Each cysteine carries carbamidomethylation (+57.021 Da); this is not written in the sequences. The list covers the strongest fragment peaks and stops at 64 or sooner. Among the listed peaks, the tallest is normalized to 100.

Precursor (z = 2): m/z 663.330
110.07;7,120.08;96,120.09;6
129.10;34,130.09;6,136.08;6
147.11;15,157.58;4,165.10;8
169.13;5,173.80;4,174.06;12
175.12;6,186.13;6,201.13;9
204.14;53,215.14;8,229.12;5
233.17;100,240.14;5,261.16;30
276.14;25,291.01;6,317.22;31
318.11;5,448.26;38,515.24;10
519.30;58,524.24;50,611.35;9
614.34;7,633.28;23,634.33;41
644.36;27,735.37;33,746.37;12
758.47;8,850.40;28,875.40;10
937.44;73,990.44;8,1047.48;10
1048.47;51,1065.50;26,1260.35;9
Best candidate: LFQSDTN[Deamidated]AMLGK
Probability correct: 99%
Not ruled out: -
Intensity explained: 79%
From protein: YEATS domain-containing protein 4 (YEATS4, O95619)
Precursor neutral mass: 1324.645 Da
Fragment matches: 120.08 -> imm F, 129.10 -> y1-H2O+, 130.09 -> y1-NH3+, 147.11 -> y1+, 186.13 -> y2-H2O+, 204.14 -> y2+, 233.17 -> a2+, 261.16 -> b2+, 276.14 -> int. FQ, 317.22 -> y3+, 318.11 -> int. N[Deamidated]AM, 448.26 -> y4+, 519.30 -> y5+, 524.24 -> y10-H2O++, 634.33 -> y6+, 735.37 -> y7+, 850.40 -> y8+, 937.44 -> y9+, 1047.48 -> y10-H2O+, 1048.47 -> y10-NH3+, 1065.50 -> y10+

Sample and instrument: The biological material was derived from Homo sapiens. The enzyme used for digestion was trypsin. The method of fragmentation was HCD.